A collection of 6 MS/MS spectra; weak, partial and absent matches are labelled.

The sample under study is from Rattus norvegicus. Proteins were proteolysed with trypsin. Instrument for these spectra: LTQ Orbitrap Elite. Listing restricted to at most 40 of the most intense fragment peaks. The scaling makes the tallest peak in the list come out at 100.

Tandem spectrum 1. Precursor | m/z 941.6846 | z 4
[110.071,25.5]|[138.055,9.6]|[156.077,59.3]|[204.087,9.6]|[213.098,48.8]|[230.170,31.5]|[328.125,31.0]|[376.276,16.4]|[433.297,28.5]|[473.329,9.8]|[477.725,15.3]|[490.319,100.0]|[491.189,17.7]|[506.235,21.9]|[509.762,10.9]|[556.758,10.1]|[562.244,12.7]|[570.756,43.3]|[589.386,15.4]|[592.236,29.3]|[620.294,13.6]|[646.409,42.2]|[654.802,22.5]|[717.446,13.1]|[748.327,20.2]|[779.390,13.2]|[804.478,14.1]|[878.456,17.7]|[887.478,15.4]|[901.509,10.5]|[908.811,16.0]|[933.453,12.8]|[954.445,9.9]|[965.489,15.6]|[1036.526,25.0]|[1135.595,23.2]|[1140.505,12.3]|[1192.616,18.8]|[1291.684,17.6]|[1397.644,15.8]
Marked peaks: 376.276 (y1 +K[+229.1629]), 433.297 (y2 +G), 490.319 (y3 +G), 589.386 (y4 +V), 646.409 (y5 +G), 717.446 (y6 +A), 804.478 (y7 +S), 954.445 (b6), 477.725 (b6^2), 506.235 (b7^2 +G), 1140.505 (b8 +E), 570.756 (b8^2), 620.294 (b9^2 +V), 1397.644 (b11 +SA), 562.244 (b8-NH3^2), 654.802 (b10-H2O^2), 110.071 (imm(H)), 230.170 (tag ion)
Likeliest peptide: [+229.1629]-HAC[+57.0215]NNQGEVSAPS[+79.9663]PDLSC[+57.0215]SPPSEASASAGVGGK[+229.1629]
Probability correct: 40%
Other possibilities: [+229.1629]-HAC[+57.0215]NNQGEVSAPSPDLSC[+57.0215]S[+79.9663]PPSEASASAGVGGK[+229.1629] (25%); [+229.1629]-HAC[+57.0215]NNQGEVSAPSPDLSC[+57.0215]SPPSEAS[+79.9663]ASAGVGGK[+229.1629] (5%); [+229.1629]-HAC[+57.0215]NNQGEVSAPSPDLS[+79.9663]C[+57.0215]SPPSEASASAGVGGK[+229.1629] (5%)
The site of the modification is ambiguous.

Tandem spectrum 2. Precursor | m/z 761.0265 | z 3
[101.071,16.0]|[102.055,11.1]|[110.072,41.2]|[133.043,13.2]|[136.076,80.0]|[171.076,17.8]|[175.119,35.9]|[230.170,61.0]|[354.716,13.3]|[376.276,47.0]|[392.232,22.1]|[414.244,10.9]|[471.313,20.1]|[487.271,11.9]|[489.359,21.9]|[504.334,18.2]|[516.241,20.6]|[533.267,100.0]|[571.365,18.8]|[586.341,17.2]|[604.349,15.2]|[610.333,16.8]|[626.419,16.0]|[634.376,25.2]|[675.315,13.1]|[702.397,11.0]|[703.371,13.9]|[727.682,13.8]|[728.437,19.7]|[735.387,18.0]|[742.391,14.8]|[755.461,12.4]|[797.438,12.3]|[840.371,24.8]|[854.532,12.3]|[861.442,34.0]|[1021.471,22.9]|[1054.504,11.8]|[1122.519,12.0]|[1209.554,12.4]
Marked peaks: 175.119 (y1 +R), 533.267 (y5), 703.371 (y7 +GI), 861.442 (y9 +TG), 1021.471 (y10 +C[+57.0215]), 1122.519 (y11 +T), 1209.554 (y12 +S), 604.349 (b4), 516.241 (y5-NH3), 487.271 (b3-H2O), 586.341 (b4-H2O), 840.371 (b6-H2O), 1054.504 (b8-H2O), 133.043 (imm(C(cam))), 230.170 (tag ion)
Likeliest peptide: [+229.1629]-TSSVS[+79.9663]SLTSTC[+57.0215]TGGIPSSSR
Probability correct: 60%
Other possibilities: [+229.1629]-TSSVSS[+79.9663]LTSTC[+57.0215]TGGIPSSSR (20%); [+229.1629]-TS[+79.9663]SVSSLTSTC[+57.0215]TGGIPSSSR (5%); [+229.1629]-TSS[+79.9663]VSSLTSTC[+57.0215]TGGIPSSSR (5%)
The site of the modification is ambiguous.

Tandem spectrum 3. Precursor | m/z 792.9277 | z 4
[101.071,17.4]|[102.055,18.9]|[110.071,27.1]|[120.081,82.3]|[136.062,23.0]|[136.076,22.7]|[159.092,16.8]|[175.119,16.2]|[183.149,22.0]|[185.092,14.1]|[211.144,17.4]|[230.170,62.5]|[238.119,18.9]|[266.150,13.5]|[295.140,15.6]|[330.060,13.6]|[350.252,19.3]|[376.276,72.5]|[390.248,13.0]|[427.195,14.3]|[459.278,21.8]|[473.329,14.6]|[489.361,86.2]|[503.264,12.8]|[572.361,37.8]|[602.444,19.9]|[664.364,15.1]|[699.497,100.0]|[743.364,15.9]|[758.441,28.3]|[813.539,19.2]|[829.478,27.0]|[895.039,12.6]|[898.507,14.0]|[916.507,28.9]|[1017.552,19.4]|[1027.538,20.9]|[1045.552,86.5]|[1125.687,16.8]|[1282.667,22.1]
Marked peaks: 376.276 (y1 +K[+229.1629]), 489.361 (y2 +L), 602.444 (y3 +I), 699.497 (y4 +P), 350.252 (y4^2), 813.539 (y5 +N), 1125.687 (y8 +PSQ), 459.278 (b2 +[+229.1629]-TQ), 572.361 (b3 +L), 758.441 (b4 +W), 829.478 (b5 +A), 916.507 (b6 +S), 1045.552 (b7 +E), 898.507 (b6-H2O), 1027.538 (b7-H2O), 1282.667 (b10-H3PO4), 1017.552 (a7), 183.149 (LP-CO internal), 185.092 (PS internal), 211.144 (LP internal), 266.150 (PPA internal), 427.195 (PSQN internal), 101.071 (imm(Q)), 102.055 (imm(E)), 159.092 (imm(W)), 230.170 (tag ion)
Likeliest peptide: [+229.1629]-TQLWASEPGT[+79.9663]PPAPTSLPSQNPILK[+229.1629]
Probability correct: 80%
Other possibilities: [+229.1629]-TQLWASEPGTPPAPTS[+79.9663]LPSQNPILK[+229.1629] (10%); [+229.1629]-TQLWASEPGTPPAPT[+79.9663]SLPSQNPILK[+229.1629] (5%)
The site of the modification is ambiguous.

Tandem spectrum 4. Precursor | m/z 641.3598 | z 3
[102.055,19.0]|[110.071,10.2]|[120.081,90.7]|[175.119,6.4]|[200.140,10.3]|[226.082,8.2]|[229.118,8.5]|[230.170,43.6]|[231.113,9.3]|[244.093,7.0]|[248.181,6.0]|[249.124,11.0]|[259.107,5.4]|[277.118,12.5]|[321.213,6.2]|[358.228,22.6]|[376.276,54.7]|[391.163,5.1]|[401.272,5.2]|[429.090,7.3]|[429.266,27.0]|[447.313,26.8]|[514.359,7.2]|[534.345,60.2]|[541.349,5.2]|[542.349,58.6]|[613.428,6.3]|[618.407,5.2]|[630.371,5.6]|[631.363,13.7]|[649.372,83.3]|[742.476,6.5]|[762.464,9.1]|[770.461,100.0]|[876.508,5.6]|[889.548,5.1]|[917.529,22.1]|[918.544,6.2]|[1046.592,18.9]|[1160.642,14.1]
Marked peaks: 376.276 (y1 +K[+229.1629]), 447.313 (y2 +A), 534.345 (y3 +S), 649.372 (y4 +D), 358.228 (b1 +[+229.1629]-Q), 429.266 (b2 +A), 542.349 (b3 +L), 770.461 (b5 +VE), 917.529 (b6 +F), 631.363 (y4-H2O), 401.272 (a2), 514.359 (a3), 226.082 (EN-H2O internal), 229.118 (VE internal), 244.093 (EN internal), 249.124 (EF-CO internal), 259.107 (EF-H2O internal), 277.118 (EF internal), 391.163 (FEN internal), 102.055 (imm(E)), 120.081 (imm(F)), 230.170 (tag ion)
Likeliest peptide: [+229.1629]-QALVEFENIDSAK[+229.1629]
Probability correct: 99%
Formula: C80[13C]8H142N18[15N]2O27
Matched intensity: 83%
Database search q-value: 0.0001

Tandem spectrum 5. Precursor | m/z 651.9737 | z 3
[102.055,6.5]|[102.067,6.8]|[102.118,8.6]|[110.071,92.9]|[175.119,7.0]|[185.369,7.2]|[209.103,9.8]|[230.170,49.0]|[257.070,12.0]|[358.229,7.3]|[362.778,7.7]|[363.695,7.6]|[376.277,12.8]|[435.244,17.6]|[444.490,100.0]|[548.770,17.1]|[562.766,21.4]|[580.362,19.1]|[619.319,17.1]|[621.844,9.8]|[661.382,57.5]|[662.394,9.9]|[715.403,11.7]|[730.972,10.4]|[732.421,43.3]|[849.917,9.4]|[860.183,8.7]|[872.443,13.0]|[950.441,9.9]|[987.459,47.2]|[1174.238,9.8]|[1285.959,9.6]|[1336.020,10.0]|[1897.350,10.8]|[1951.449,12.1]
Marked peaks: 376.277 (y1 +K[+229.1629]), 661.382 (y4 +GNN), 732.421 (y5 +A), 435.244 (y6^2 +H), 358.229 (b2 +[+229.1629]-AG), 548.770 (y8-NH3^2), 987.459 (b9-H3PO4), 562.766 (b10-H3PO4^2), 619.319 (p-H3PO4^3), 209.103 (HA internal), 102.055 (imm(E)), 110.071 (imm(H)), 230.170 (tag ion)
Likeliest peptide: [+229.1629]-AGS[+79.9663]GASTEDHAGNNK[+229.1629]
Probability correct: 40%
Other possibilities: [+229.1629]-AGSGAS[+79.9663]TEDHAGNNK[+229.1629] (35%); [+229.1629]-AGSGAST[+79.9663]EDHAGNNK[+229.1629] (10%)
The site of the modification is ambiguous.

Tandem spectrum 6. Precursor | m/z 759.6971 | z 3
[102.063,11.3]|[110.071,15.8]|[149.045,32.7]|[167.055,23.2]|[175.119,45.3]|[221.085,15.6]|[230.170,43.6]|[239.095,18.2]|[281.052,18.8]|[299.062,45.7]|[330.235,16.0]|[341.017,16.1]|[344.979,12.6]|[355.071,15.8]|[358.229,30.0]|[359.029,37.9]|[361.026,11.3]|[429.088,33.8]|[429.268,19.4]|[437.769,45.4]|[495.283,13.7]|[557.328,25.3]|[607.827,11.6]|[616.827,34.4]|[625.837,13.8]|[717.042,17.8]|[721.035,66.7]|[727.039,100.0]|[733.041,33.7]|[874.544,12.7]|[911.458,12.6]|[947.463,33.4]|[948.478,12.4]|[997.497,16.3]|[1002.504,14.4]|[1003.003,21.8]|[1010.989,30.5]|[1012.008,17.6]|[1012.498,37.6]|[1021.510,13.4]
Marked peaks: 175.119 (y1 +R), 437.769 (y5^2), 495.283 (y6^2 +D), 358.229 (b1 +[+229.1629]-Q), 429.268 (b2 +A), 557.328 (b3 +Q), 947.463 (b7), 616.827 (y9-H3PO4^2), 1003.003 (b15-H3PO4^2), 330.235 (a1), 727.039 (p-H3PO4^3), 230.170 (tag ion)
Likeliest peptide: [+229.1629]-QAQTSSDSSS[+79.9663]DK[+229.1629]NVER
Probability correct: 30%
Other possibilities: [+229.1629]-QAQTSSDS[+79.9663]SSDK[+229.1629]NVER (30%); [+229.1629]-QAQTSSDSS[+79.9663]SDK[+229.1629]NVER (20%)
The site of the modification is ambiguous.